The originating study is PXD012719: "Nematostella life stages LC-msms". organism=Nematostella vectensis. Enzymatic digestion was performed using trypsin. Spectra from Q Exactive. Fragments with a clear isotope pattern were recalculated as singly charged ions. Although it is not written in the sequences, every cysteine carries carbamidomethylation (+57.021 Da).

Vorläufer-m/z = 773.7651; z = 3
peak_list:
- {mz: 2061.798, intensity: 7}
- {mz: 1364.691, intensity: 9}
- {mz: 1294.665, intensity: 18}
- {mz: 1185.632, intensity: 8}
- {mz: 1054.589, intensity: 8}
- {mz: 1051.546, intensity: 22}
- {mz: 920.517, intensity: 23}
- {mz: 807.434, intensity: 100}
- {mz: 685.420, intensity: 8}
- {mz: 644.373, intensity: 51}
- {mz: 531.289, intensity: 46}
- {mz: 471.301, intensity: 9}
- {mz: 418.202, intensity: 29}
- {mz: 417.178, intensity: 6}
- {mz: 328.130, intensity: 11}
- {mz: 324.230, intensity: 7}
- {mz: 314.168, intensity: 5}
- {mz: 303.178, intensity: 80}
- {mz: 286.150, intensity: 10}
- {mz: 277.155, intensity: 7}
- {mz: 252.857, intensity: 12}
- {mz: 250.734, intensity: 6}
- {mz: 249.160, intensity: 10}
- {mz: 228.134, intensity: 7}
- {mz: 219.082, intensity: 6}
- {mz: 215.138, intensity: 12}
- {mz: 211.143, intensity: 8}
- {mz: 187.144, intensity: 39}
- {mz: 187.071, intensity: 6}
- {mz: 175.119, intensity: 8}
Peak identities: 175.119 is y1, 303.178 is y2, 418.202 is y3, 531.289 is y4, 644.373 is y5, 807.434 is y6, 920.517 is y7, 1051.546 is y8, 1294.665 is y11, 215.138 is b2, 685.420 is b6, 286.150 is y2-NH3, 187.144 is a2, 187.071 is internal-GE, 211.143 is internal-LP, 228.134 is internal-LN, 249.160 is internal-LY-CO, 277.155 is internal-LY, 324.230 is internal-LPI
Best candidate: TLPILFLNLGGEMLYILDQR
P(correct): 99%
Formula: C108H175N25O29S | Explained intensity: 85% | Backbone bonds with an ion: 11 of 19 | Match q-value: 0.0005 | Protein: Protein OSCP1 (NEMVEDRAFT_v1g129196, A7SRX4) | Location: 5-24 | Taxon: Nematostella vectensis | Stretches of unproven order: T1-L2, P3-F6, L7-L9, G10-E12